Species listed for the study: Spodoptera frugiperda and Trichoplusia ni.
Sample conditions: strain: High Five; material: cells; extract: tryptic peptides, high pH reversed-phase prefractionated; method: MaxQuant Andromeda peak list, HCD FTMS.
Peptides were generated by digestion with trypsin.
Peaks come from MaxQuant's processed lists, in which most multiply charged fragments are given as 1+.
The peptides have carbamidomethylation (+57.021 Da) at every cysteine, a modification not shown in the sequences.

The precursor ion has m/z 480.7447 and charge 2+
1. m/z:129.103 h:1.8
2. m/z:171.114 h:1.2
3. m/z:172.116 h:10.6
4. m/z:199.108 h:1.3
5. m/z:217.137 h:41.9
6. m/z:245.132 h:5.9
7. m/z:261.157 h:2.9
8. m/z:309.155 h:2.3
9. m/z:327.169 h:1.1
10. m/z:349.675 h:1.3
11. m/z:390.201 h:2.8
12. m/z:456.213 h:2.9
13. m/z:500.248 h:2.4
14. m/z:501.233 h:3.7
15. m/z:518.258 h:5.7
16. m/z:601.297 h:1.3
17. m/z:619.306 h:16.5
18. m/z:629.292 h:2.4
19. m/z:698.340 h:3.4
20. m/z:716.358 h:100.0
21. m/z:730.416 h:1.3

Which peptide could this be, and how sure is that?
MLPTQEGGK, 99%

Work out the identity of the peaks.
m/z 129.103: y1-H2O
m/z 171.114: int. PT-CO
m/z 199.108: int. PT
m/z 217.137: a2
m/z 245.132: b2
m/z 261.157: y3
m/z 309.155: int. PTQ-H2O
m/z 327.169: int. PTQ
m/z 349.675: y7-H2O++
m/z 390.201: y4
m/z 456.213: int. PTQE
m/z 500.248: y5-H2O
m/z 501.233: y5-NH3
m/z 518.258: y5
m/z 601.297: y6-H2O
m/z 619.306: y6
m/z 716.358: y7

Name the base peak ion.
m/z 716.358 is identified as y7, representing the last 7 residues (PTQEGGK), charge 1+.

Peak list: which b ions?
b2.

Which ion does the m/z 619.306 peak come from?
m/z 619.306 is due to y6, that is, the last 6 residues (TQEGGK), charge 1+.